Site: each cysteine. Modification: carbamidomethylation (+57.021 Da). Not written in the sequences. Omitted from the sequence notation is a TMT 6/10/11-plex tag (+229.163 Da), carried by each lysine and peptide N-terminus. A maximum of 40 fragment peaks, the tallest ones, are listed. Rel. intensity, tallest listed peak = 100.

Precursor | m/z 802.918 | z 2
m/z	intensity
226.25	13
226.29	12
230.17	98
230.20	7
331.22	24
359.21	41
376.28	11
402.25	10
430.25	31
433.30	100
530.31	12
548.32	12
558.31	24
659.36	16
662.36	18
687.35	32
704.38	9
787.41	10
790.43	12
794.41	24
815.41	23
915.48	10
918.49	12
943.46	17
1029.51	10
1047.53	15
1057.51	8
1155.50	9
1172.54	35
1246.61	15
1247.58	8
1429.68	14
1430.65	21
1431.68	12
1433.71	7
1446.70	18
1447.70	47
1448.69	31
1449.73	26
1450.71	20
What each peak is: 230.17: cleaved tag, 331.22: a1, 359.21: b1, 376.28: y1, 402.25: a2, 430.25: b2, 433.30: y2, 530.31: a3, 548.32: y3, 558.31: b3, 659.36: a4, 662.36: y4, 687.35: b4, 787.41: a5, 790.43: y5, 794.41: precursor-NH3(2+), 815.41: b5, 918.49: y6, 943.46: b6, 1029.51: y7-H2O, 1047.53: y7, 1057.51: b7, 1155.50: b8-NH3, 1172.54: b8, 1246.61: y9
Assignment: EAQEQQNDGK
Conf.: 99%
Other possibilities: nothing close
PTMs: only the fixed ones | Formula: C60[13C]8H111N17[15N]2O25 | Calculated mass: 1603.8208 Da | Share of listed intensity explained: 71% | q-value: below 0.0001 | Protein match: Roundabout homolog 1 (ROBO1, Q9Y6N7) | Organism: Homo sapiens | Order not shown by the fragments: none

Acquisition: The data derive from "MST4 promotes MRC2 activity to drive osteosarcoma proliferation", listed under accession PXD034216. Sample source (organism): Homo sapiens. Sample details: strain: SaOS-2; material: osteosarcoma cells; tmt mix: MST4 overexpression and empty vector control, three replicates each. Proteins were proteolysed with trypsin. Spectra were acquired by HCD fragmentation; the instrument was Orbitrap Fusion.